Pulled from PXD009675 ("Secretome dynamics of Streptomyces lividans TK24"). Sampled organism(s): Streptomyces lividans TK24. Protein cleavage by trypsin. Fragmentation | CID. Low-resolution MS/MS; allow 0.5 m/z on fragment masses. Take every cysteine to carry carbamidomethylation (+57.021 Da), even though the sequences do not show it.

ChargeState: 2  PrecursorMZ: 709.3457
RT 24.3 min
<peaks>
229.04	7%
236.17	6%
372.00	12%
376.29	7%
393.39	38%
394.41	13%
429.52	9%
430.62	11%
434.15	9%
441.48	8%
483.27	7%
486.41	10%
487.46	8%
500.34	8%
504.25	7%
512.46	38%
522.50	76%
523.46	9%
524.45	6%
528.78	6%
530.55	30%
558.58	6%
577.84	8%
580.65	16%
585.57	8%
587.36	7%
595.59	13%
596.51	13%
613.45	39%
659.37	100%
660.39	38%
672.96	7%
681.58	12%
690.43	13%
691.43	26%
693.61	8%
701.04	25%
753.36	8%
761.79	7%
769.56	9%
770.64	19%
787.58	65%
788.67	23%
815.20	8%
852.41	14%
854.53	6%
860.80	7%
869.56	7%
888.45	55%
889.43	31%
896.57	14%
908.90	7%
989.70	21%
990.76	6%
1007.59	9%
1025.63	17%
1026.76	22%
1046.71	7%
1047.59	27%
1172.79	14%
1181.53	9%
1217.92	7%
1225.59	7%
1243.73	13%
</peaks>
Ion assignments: 393.39 = y3 +FAR, 522.50 = y4 +E, 659.37 = y5 +H, 787.58 = y6 +Q, 888.45 = y7 +T, 989.70 = y8 +T, 1046.71 = y9 +G, 580.65 = y10++ +I, 429.52 = b4, 530.55 = b5 +T, 896.57 = b8 +TQH, 1025.63 = b9 +E, 1172.79 = b10 +F, 1243.73 = b11 +A, 376.29 = y3-NH3, 769.56 = y6-H2O, 512.46 = b5-H2O, 1007.59 = b9-H2O, 1225.59 = b11-H2O, 394.41 = y3 iso1, 523.46 = y4 iso1, 660.39 = y5 iso1, 788.67 = y6 iso1, 889.43 = y7 iso1, 990.76 = y8 iso1
Top hit: [-17.0265]-QFIGTTQHEFAR
Match confidence: secure, 99%
Modified residues: cyclisation to pyroglutamate on the N-terminus | Precursor mass error: -1.2 ppm | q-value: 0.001 | Observed mass: 1416.677 Da